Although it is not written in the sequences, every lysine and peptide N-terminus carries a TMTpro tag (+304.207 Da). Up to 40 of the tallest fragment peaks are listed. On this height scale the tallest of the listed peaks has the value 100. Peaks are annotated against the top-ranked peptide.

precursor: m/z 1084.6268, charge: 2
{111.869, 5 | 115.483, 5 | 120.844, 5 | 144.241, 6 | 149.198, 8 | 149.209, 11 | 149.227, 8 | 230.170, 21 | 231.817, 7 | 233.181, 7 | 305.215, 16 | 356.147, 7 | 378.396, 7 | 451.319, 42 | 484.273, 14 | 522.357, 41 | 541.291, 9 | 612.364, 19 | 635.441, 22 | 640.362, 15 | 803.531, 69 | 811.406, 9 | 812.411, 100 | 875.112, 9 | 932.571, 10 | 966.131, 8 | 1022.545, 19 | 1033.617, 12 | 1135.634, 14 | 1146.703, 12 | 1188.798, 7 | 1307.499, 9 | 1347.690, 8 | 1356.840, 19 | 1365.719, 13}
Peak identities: no assignments
Possible identities: unassigned
Measured neutral mass: 2167.239 Da

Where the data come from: Species of origin: Mus musculus. Recorded for this sample: strain: C57BL/6J; genotype: wild type; mixed in run: ages 6, 15, 24 and 30 months. The protein sample was treated with trypsin for digestion. Acquisition instrument: Orbitrap Fusion Lumos.